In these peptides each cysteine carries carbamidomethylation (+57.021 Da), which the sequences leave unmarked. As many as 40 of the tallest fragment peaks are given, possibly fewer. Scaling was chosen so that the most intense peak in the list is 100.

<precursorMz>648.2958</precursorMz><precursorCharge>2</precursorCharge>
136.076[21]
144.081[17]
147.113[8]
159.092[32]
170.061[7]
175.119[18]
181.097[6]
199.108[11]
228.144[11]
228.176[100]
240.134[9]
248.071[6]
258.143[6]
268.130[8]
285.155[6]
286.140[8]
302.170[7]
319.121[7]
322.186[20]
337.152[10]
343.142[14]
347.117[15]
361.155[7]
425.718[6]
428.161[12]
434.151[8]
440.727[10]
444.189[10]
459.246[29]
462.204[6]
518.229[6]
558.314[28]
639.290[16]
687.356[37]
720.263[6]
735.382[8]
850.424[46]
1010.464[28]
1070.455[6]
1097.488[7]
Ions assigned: 136.076: Y immonium, 175.119: y1, 181.097: b2-H2O, 199.108: b2, 248.071: int. SC, 258.143: a3, 268.130: b3-H2O, 286.140: b3, 322.186: y2, 425.718: y6++, 428.161: b4-H2O, 459.246: y3, 558.314: y4, 639.290: prec-H2O++, 687.356: y5, 720.263: b6-H2O, 850.424: y6, 1010.464: y7, 1097.488: y8
Peptide candidates: {"[Formyl]-LGSCYEVHFR": 0.90}
Monoisotopic mass: 1294.5765 Da

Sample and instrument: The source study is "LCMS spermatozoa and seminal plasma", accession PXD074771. Sample: Equus caballus. Recorded for this sample: material: spermatozoa (semen pellet). Enzyme used for proteolysis: trypsin. Mass spectrometer: Q Exactive HF. Fragmentation method: HCD.